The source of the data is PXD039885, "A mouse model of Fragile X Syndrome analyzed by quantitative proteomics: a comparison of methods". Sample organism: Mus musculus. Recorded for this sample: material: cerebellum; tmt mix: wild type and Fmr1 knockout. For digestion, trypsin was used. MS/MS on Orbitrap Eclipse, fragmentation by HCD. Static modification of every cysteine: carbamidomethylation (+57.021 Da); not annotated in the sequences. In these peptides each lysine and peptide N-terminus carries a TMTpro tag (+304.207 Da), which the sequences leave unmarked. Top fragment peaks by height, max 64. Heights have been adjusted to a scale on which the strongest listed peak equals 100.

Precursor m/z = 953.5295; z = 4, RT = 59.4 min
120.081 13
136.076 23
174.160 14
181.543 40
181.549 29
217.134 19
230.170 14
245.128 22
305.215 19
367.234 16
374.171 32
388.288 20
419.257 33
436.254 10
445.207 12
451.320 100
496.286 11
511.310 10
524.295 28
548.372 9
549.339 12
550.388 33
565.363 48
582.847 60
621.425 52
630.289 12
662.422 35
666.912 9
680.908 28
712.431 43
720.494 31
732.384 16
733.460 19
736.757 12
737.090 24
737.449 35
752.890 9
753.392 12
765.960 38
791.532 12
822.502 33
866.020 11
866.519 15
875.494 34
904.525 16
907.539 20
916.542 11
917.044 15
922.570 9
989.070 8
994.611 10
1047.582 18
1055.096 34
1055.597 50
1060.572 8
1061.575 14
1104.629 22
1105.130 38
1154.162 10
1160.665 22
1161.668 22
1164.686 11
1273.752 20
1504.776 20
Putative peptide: NPTDKPVIGISTYNVVPFEAGQYFNK
Assignment confidence: very high
Lower-ranked matches: none
Elemental formula: C158[13C]21H275N35[15N]6O49; Mass error: +2.0 ppm; Precursor neutral mass: 3810.089 Da
Explained peaks:
y1 451.320
y2 565.363
y3 712.431
y4 875.494
y6 1060.572
y10 1504.776
y10^2 752.890
b1 419.257
b4 732.384
b5 1164.686
b5^2 582.847
b7^2 680.908
b8^2 737.449
b9^2 765.960
b10^2 822.502
b11^2 866.020
b12^2 916.542
b14^2 1055.096
b15^2 1104.629
b16^2 1154.162
b12-18^2 907.539
b13-18^2 989.070
int. PF-28 217.134
int. PF 245.128
int. PVIG 367.234
int. PFE 374.171
int. PFEA 445.207
int. PFEAGQ 630.289
F immonium 120.081
Y immonium 136.076
cleaved tag 305.215
y10^2 iso1 753.392
b11^2 iso1 866.519
b12^2 iso1 917.044
b14^2 iso1 1055.597
b15^2 iso1 1105.130